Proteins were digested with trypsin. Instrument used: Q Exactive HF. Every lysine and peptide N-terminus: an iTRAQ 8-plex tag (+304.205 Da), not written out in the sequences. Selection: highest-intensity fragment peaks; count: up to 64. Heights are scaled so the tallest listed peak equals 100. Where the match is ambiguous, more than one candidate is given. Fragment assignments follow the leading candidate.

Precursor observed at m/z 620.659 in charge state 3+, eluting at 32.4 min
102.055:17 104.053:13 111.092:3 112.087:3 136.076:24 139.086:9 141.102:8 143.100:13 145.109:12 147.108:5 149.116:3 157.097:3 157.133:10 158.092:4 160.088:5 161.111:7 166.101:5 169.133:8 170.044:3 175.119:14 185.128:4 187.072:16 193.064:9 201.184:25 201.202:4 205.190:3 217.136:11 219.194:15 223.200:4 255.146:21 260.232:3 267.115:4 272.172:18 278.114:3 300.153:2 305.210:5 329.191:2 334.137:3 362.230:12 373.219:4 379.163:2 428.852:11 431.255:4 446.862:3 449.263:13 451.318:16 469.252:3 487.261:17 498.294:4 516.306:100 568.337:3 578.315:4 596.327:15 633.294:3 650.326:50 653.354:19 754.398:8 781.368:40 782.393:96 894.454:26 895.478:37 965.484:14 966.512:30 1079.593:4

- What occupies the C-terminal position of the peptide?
  It is arginine (R).

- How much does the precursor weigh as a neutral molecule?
  1858.955 Da, i.e. (m/z − 1.00728) × 3.

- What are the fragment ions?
  y1 +R = 175.119 | y2 +P = 272.172 | y3 +T = 373.219 | y4 +N = 487.261 | y5 +Y = 650.326 | y6 +M = 781.368 | y7 +L = 894.454 | y8 +A = 965.484 | b1 +G = 362.230 | b2 +S = 449.263 | b3 +F = 596.327 | b4 +G = 653.354 | b5 +E = 782.393 | b6 +L = 895.478 | b7 +A = 966.512 | b8 +L = 1079.593 | y1-NH3 = 158.092 | y2-NH3 = 255.146 | y4-H2O = 469.252 | y5-NH3 = 633.294 | b2-H2O = 431.255 | b3-H2O = 578.315 | a3 = 568.337 | a5 = 754.398 | LA-CO internal = 157.133 | LA internal = 185.128 | GE internal = 187.072 | YN internal = 278.114 | GEL internal = 300.153 | FGE internal = 334.137 | YNT internal = 379.163 | Imm-E = 102.055 | Imm-M = 104.053 | Imm-R-NH3 = 112.087 | Imm-Y = 136.076 | intact tag = 305.210

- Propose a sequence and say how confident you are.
  - GSFGELALMYNTPR | very strong, 99%

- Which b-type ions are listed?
  b1, b2, b3, b4, b5, b6, b7 and b8.